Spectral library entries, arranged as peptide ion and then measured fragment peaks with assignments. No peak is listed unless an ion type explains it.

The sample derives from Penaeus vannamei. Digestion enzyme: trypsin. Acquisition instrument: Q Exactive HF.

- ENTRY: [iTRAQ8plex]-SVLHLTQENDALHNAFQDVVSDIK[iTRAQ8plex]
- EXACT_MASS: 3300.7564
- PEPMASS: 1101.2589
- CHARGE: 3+
mass/charge;rel_int;assignment
110.071;89;immonium H
252.109;25;int. HN
392.239;46;b1
451.313;100;y1
473.299;18;b2-H2O
491.308;48;b2
564.397;80;y2
604.392;66;b3
721.381;48;b10++
741.453;50;b4
756.898;54;b11++
766.458;42;y4
854.536;31;b5
865.527;29;y5
881.972;20;b13++
938.994;32;b14++
964.593;21;y6
974.511;26;b15++
1079.620;17;y7
1169.595;20;b18++
1441.752;18;b10
1625.871;19;b12
Confidence: 99%

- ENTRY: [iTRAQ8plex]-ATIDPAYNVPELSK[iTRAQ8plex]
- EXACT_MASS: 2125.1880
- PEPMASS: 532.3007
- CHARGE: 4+
mass/charge;rel_int;assignment
136.076;39;immonium Y
305.208;44;cleaved tag
376.243;28;b1
451.315;100;y1
459.282;18;b2-H2O
477.294;19;b2
538.346;79;y2
651.425;14;y3
705.398;38;b4
877.525;18;y5
Confidence: 99%

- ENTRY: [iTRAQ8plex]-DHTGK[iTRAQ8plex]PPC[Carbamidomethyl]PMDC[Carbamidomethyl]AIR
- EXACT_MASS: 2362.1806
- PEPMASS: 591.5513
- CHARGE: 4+
mass/charge;rel_int;assignment
110.071;100;immonium H
133.043;25;immonium C(cam)
175.119;42;y1
279.151;31;b2++
305.208;43;cleaved tag
383.225;70;b5+++
415.576;24;b6+++
420.236;83;b1
519.269;44;y4
574.337;78;b5++
608.765;45;y10++
634.294;28;y5
862.389;96;y7
1119.468;29;y9
1216.519;21;y10
Confidence: 99%

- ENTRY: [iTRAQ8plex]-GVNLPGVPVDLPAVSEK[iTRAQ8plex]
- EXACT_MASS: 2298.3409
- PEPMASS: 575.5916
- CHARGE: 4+
mass/charge;rel_int;assignment
312.154;80;int. PVD
362.230;23;b1
425.239;20;int. PVDL
451.314;100;y1
461.301;30;b2
580.358;18;y2
660.436;13;a4
667.390;45;y3
688.427;54;b4
766.460;14;y4
842.499;27;b6
934.549;34;y6
941.570;23;b7
Confidence: 99%

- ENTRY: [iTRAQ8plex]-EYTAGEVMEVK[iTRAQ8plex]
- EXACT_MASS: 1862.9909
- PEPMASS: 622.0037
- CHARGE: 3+
mass/charge;rel_int;assignment
102.055;23;immonium E
104.053;25;immonium M
136.075;14;immonium Y
187.070;19;int. GE
261.090;20;int. ME
305.209;17;cleaved tag
434.251;25;b1
451.314;100;y1
550.383;41;y2
597.314;17;b2
679.425;23;y3
698.361;18;b3
769.404;23;b4
810.466;23;y4
826.420;23;b5
927.471;11;a6
955.464;86;b6
1054.535;29;b7
Confidence: 99%

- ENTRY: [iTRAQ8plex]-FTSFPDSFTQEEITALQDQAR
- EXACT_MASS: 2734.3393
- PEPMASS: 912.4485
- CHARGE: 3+
mass/charge;rel_int;assignment
175.119;47;y1
213.087;20;int. PD
230.114;27;int. TQ
258.109;24;int. QE
282.109;16;int. PDS-H2O
300.119;14;int. PDS
374.215;51;y3
387.150;12;int. QEE
452.278;35;b1
489.244;28;y4
617.302;51;y5
622.351;14;b3-H2O
640.360;30;b3
730.387;63;y6
759.435;19;a4
769.418;34;b4-H2O
787.430;80;b4
801.424;57;y7
902.472;100;y8
999.509;23;b6
1015.556;37;y9
1068.534;17;b7-H2O
1086.543;24;b7
1144.599;27;y10
1233.611;20;b8
1273.641;20;y11
Confidence: 99%